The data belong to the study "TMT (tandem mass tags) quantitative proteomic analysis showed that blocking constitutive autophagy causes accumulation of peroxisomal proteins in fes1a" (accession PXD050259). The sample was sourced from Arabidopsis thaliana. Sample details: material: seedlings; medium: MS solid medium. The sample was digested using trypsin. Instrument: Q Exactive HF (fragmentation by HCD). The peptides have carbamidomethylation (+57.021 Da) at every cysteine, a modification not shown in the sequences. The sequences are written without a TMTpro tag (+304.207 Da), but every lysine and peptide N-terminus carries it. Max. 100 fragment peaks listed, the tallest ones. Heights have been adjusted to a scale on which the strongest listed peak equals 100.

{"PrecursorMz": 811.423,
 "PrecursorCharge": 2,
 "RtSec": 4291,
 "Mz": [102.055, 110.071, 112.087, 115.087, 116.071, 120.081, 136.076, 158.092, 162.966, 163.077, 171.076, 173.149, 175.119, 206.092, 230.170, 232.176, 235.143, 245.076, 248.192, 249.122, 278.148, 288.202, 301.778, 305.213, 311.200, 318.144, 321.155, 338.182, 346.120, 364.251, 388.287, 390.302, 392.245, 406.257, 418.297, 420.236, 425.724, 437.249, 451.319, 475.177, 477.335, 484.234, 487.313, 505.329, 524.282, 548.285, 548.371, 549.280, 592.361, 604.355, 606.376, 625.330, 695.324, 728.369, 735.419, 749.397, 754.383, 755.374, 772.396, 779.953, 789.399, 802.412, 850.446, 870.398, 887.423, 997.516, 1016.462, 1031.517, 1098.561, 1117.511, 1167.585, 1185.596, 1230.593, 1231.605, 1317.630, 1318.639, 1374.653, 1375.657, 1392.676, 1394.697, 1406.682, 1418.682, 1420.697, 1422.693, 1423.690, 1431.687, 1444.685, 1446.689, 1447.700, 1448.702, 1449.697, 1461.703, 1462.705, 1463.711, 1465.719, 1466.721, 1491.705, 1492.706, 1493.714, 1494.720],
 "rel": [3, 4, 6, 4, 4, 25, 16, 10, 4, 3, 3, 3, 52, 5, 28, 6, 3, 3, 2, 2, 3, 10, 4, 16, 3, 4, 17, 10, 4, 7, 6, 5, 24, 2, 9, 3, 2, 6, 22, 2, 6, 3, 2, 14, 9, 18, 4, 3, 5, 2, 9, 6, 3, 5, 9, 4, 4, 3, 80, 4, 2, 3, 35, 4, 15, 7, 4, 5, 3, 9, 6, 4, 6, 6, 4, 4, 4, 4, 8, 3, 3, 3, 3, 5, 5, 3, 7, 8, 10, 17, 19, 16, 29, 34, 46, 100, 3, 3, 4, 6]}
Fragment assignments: 175.119 -> y1 +R, 338.182 -> y2 +Y, 437.249 -> y3 +V, 524.282 -> y4 +S, 625.330 -> y5 +T, 772.396 -> y6 +F, 887.423 -> y7 +D, 1016.462 -> y8 +E, 1117.511 -> y9 +T, 1230.593 -> y10 +L, 392.245 -> b1 +S, 505.329 -> b2 +L, 606.376 -> b3 +T, 735.419 -> b4 +E, 850.446 -> b5 +D, 997.516 -> b6 +F, 1098.561 -> b7 +T, 1185.596 -> b8 +S, 158.092 -> y1-NH3, 321.155 -> y2-NH3, 754.383 -> y6-H2O, 755.374 -> y6-NH3, 870.398 -> y7-NH3, 1167.585 -> b8-H2O, 364.251 -> a1, 477.335 -> a2, 802.412 -> prec-H2O²⁺, 245.076 -> internal ED, 249.122 -> internal FT, 102.055 -> Imm-E, 112.087 -> Imm-R-NH3, 120.081 -> Imm-F, 136.076 -> Imm-Y, 305.213 -> whole tag, 1231.605 -> y10 iso1
Candidates, best first:
* SLTEDFTSVYR, secure
PTMs: only the fixed ones | Molecular formula: C66[13C]7H113N15[15N]2O24 | Theoretical neutral mass: 1620.8320 Da | Bonds covered: 10 of 10 | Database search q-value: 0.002 | Order not shown by the fragments: none